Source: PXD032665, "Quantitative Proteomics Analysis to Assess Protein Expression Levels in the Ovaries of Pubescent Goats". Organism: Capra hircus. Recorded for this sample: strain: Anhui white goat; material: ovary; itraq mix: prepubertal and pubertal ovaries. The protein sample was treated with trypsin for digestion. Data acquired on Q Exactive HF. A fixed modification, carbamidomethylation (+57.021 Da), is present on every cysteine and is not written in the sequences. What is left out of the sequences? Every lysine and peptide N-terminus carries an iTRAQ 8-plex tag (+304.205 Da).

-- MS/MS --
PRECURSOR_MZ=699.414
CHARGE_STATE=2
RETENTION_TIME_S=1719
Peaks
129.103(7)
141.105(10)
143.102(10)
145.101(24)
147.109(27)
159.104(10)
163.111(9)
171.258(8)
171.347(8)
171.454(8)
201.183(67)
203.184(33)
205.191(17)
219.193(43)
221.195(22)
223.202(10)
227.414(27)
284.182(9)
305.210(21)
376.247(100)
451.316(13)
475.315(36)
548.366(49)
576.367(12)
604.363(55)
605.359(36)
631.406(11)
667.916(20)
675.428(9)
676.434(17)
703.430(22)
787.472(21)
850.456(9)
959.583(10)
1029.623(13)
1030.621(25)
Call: AVEVM(+15.99)PK [0.99]
Theoretical neutral mass: 1396.8209 Da
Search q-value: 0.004
Observed mass: 1396.813 Da
Order taken from the database: none
Peak assignments: 451.316 is y1, 548.366 is y2, 376.247 is b1, 475.315 is b2, 604.363 is b3, 703.430 is b4, 850.456 is b5, 631.406 is y3-CH4SO, 576.367 is a3, 675.428 is a4, 305.210 is tag ion